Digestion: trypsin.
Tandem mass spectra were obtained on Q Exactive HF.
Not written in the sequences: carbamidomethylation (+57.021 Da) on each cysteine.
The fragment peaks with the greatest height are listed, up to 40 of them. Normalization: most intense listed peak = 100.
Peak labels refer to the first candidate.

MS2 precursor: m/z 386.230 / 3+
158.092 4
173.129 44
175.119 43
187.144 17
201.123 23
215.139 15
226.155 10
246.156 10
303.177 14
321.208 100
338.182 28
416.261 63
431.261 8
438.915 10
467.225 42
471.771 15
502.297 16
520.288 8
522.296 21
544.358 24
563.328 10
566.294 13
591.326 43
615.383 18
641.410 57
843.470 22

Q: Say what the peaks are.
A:
y1: 175.119
y3: 303.177
y4: 416.261
y5: 544.358
y6: 641.410
y6++: 321.208
y8: 843.470
y9++: 471.771
y10++: 522.296
b2: 215.139
y1-NH3: 158.092
a2: 187.144
int. TV-CO: 173.129
int. TV: 201.123
int. PK: 226.155

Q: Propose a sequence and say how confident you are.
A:
#1 ITVSDPKLAGR (prob. 98%)

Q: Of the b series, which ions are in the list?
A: b2.

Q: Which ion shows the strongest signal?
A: The ion y6++ accounts for m/z 321.208: the last 6 residues (PKLAGR), charge 2+.